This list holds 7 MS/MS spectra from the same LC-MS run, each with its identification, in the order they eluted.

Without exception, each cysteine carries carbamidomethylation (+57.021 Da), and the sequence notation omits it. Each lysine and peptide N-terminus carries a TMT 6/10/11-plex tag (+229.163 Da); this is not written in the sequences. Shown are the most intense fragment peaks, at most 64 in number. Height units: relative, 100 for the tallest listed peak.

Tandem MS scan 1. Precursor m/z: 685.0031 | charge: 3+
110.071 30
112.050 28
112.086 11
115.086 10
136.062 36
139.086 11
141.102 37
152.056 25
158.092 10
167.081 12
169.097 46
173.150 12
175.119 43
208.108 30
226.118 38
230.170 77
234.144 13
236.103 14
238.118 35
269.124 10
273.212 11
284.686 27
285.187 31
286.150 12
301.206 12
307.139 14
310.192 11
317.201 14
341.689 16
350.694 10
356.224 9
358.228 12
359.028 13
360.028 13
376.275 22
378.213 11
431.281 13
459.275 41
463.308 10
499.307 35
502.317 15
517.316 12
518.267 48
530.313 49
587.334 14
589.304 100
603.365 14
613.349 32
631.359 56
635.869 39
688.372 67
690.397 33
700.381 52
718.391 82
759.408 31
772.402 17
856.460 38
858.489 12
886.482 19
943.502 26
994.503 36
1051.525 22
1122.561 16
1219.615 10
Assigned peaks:
112.09: Imm-R-NH3
141.10: internal PA-CO
158.09: y1-NH3
169.10: internal PA
175.12: y1
226.12: internal PAG
230.17: intact tag
273.21: a1
286.15: y2-NH3
301.21: b1
358.23: b2
431.28: a3
459.28: b3
502.32: a4
518.27: y5
530.31: b4
589.30: y6
603.37: a5
613.35: b5-H2O
631.36: b5
688.37: y7
690.40: a6
700.38: b6-H2O
718.39: b6
759.41: y8
856.46: y9
858.49: a8
886.48: b8
943.50: b9
Potential peptides:
- AGTATSPAGSS[+79.9663]PAVAGGTQR | 90%
- AGTATSPAGS[+79.9663]SPAVAGGTQR | 5%
The fragments leave the site open.
Error: +1.7 ppm | Bonds covered: 14 of 19 | Species: Homo sapiens

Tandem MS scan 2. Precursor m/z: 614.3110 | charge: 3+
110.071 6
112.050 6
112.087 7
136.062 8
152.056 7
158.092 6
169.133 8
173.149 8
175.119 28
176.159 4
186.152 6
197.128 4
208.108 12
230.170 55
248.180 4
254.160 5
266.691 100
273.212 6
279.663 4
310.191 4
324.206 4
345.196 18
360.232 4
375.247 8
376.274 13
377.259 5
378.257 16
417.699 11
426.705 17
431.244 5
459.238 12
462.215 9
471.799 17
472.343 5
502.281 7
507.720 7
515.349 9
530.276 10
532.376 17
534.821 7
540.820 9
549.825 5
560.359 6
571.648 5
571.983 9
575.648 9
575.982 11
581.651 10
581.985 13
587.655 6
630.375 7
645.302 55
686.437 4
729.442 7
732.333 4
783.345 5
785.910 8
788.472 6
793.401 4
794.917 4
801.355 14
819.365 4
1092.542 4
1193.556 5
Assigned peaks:
112.09: Imm-R-NH3
158.09: y1-NH3
169.13: internal PV-CO
175.12: y1
197.13: internal PV
230.17: intact tag
266.69: y2++
324.21: y3++
345.20: b1
431.24: a2
459.24: b2
471.80: y6++
502.28: a3
515.35: y2-NH3
530.28: b3
532.38: y2
549.83: y8-H3PO4++
581.65: parent-H3PO4+++
581.99: parent-H3PO4+++ iso1
630.38: y3-NH3
645.30: b4
729.44: y4-NH3
732.33: b5
801.36: b6-H3PO4
Potential peptides:
- DNADSS[+79.9663]PVVDKR | 95%
- DNADS[+79.9663]SPVVDKR | 5%
The fragments leave the site open.
Error: -1.2 ppm | Bonds covered: 9 of 11 | Species: Homo sapiens | Cleavage: one end was not made by the enzyme

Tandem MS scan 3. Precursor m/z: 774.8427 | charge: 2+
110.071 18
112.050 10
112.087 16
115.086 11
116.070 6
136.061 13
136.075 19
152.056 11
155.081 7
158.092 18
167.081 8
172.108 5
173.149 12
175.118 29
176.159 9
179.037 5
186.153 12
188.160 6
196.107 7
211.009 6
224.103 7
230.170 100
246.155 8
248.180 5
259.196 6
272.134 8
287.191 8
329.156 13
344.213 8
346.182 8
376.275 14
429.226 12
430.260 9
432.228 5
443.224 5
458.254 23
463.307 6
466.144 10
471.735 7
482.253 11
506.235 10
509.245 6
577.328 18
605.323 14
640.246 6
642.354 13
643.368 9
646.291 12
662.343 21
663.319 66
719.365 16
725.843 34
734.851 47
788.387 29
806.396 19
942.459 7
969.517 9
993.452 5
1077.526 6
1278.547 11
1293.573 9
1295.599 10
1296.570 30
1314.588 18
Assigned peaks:
112.09: Imm-R-NH3
136.08: Imm-Y
158.09: y1-NH3
175.12: y1
230.17: intact tag
259.20: a1
272.13: y3-NH3
287.19: b1
329.16: y4-NH3
344.21: b2
346.18: y4
430.26: a3
458.25: b3
509.25: y5
577.33: a4
605.32: b4
646.29: y7-NH3
662.34: b5
663.32: y7
719.37: b6
788.39: b7-H3PO4
942.46: b9-H3PO4
993.45: y11-H3PO4
Potential peptides:
- GGNFGGS[+79.9663]PGYGGGR | 99%
Error: -0.8 ppm | Bonds covered: 10 of 13 | Species: Homo sapiens | Cleavage: one end was not made by the enzyme

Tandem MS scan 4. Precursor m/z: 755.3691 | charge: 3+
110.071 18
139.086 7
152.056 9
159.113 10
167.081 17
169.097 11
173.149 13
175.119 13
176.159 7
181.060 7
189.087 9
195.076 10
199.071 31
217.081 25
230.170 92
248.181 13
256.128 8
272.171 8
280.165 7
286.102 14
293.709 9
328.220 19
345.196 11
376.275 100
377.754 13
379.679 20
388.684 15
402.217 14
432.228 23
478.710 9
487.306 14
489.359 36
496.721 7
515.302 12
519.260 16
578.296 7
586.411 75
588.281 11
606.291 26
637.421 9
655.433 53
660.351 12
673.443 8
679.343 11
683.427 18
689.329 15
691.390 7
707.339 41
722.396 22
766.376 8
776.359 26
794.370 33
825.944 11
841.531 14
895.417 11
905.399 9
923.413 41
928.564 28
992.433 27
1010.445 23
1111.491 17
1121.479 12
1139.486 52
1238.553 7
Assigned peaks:
189.09: internal ST
199.07: internal SE-H2O
217.08: internal SE
230.17: intact tag
293.71: y3++
328.22: y4-H3PO4++
376.28: y1
377.75: y5-H3PO4++
432.23: b2
489.36: y2
519.26: b3
578.30: a4
586.41: y3
588.28: b4-H2O
606.29: b4
655.43: y4-H3PO4
679.34: a5
689.33: b5-H2O
707.34: b5
766.38: a6
776.36: b6-H2O
794.37: b6
841.53: y6-H3PO4
895.42: a7
905.40: b7-H2O
923.41: b7
928.56: y7-H3PO4
992.43: b8-H2O
1010.45: b8
1111.49: a9
1121.48: b9-H2O
1139.49: b9
1238.55: b10
Potential peptides:
- SDSSTSESEVSSVS[+79.9663]PLK | 95%
Error: -0.9 ppm | Bonds covered: 12 of 16 | Species: Homo sapiens | Cleavage: one end was not made by the enzyme

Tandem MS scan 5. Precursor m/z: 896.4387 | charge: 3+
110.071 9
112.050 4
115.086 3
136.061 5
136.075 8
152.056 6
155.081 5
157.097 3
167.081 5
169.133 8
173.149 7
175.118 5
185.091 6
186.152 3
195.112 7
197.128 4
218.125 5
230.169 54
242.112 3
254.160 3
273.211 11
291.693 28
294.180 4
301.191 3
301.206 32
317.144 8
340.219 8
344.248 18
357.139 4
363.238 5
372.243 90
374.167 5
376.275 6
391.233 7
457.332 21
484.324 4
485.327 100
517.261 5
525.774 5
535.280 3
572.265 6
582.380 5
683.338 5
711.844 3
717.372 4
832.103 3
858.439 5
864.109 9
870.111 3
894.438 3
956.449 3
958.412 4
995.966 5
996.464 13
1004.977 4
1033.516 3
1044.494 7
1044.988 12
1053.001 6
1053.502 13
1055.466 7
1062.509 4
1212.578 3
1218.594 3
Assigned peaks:
136.08: Imm-Y
155.08: internal GP
157.10: internal PS-CO
167.08: internal PS-H2O
169.13: internal PV-CO
185.09: internal PS
195.11: internal PP
197.13: internal PV
230.17: intact tag
242.11: internal GPS
254.16: internal RP
273.21: a1
294.18: internal PPV
301.21: b1
317.14: y3
344.25: a2
357.14: y4-NH3
372.24: b2
374.17: y4
391.23: internal PPPV
457.33: a3
485.33: b3
525.77: y10-H3PO4++
572.27: y6
582.38: b4
683.34: internal PPPVYE
711.84: y13-H3PO4++
894.44: y9-H3PO4
1053.00: y19-H3PO4++
1053.50: y19-H3PO4++ iso1
Potential peptides:
- AAIPPPVYEEQDRPRS[+79.9663]PTGPSN | 85%
Error: -0.5 ppm | Bonds covered: 7 of 21 | Species: Homo sapiens | Cleavage: one end was not made by the enzyme

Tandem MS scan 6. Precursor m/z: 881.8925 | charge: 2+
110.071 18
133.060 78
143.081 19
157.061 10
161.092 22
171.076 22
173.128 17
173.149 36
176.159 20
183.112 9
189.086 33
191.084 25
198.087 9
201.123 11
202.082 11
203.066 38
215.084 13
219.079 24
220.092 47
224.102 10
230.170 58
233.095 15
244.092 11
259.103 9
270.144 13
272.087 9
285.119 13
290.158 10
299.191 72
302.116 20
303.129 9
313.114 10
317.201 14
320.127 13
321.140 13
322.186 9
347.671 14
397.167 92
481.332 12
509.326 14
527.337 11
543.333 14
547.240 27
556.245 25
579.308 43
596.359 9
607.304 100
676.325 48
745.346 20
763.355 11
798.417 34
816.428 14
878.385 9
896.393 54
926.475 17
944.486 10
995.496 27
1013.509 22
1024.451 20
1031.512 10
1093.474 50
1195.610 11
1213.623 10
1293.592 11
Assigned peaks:
133.06: y1
161.09: internal TS-CO
171.08: internal TS-H2O
173.13: internal IS-CO
183.11: internal IS-H2O
189.09: internal TS
191.08: internal SM-CO
201.12: internal IS
202.08: y2-H2O
203.07: y2-NH3
215.08: internal MT-H2O
219.08: internal SM
220.09: y2
230.17: intact tag
233.10: internal MT
244.09: internal DQ
302.12: internal SMT-H2O
303.13: y3-H2O
320.13: internal SMT
321.14: y3
397.17: b1
509.33: b3-H3PO4
579.31: a3
596.36: b4-H3PO4
607.30: b3
676.33: b4-H2O
763.36: b5-H2O
798.42: b6-H3PO4
878.39: b6-H2O
896.39: b6
926.48: b7-H3PO4
1013.51: b8-H3PO4
1024.45: b7
1093.47: b8-H2O
1213.62: b10-H3PO4
1293.59: b10-H2O
Potential peptides:
- S[+79.9663]PISSDQSLSMTSN | 98%
Error: +0.5 ppm | Bonds covered: 7 of 13 | Species: Homo sapiens | Cleavage: one end was not made by the enzyme

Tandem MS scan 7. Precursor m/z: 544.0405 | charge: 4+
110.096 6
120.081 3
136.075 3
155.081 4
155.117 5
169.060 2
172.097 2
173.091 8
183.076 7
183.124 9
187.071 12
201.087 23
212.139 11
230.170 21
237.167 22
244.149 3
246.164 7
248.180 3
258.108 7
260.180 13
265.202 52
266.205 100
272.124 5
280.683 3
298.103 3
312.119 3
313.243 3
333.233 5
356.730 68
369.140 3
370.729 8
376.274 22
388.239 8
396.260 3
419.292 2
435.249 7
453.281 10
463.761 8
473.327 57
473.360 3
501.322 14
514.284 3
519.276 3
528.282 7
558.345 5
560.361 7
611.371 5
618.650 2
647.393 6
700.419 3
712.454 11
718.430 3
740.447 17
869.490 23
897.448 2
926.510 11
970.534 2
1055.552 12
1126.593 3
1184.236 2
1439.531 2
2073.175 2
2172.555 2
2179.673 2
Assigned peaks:
230.17: intact tag
237.17: y2++
258.11: internal GEA
272.12: internal AEA
280.68: y3++
376.27: y1
388.24: b2
473.33: y2
501.32: b3
558.35: b4
560.36: y3
647.39: y4
700.42: y5-H2O
712.45: a6
718.43: y5
740.45: b6
869.49: b7
926.51: b8
1055.55: b9
1126.59: b10
Potential peptides:
- ASLGS[-18.0106]LEGEAEAEASSPK | 85%
Error: +0.6 ppm | Bonds covered: 13 of 17 | Species: Homo sapiens

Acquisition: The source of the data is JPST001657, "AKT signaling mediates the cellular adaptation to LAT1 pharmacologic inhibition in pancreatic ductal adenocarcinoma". Species: Homo sapiens. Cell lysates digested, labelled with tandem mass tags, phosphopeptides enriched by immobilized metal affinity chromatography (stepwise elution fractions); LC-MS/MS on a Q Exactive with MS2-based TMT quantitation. enzyme=trypsin. Which instrument? Q Exactive.